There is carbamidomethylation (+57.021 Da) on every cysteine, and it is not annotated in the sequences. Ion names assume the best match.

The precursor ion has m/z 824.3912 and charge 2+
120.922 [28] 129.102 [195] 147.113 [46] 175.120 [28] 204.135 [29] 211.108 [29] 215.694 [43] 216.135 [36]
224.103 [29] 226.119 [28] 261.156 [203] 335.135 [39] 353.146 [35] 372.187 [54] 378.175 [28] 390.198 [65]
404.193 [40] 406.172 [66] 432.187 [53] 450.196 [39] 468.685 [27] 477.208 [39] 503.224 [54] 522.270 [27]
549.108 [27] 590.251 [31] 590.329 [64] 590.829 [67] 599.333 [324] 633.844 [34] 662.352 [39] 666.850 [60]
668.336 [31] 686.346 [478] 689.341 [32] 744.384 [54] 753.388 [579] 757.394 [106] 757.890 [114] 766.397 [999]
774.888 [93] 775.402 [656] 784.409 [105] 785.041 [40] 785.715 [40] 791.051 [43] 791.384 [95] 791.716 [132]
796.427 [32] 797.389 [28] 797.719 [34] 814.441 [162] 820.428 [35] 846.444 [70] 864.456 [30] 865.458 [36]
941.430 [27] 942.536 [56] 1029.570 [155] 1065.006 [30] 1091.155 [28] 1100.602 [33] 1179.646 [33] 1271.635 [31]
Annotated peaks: -
ID: none found
Measured neutral mass: 1646.768 Da

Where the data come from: The analysed material came from Homo sapiens. Experimental condition: material: cultured cells (cell line). Note that the instrument was Q Exactive HF.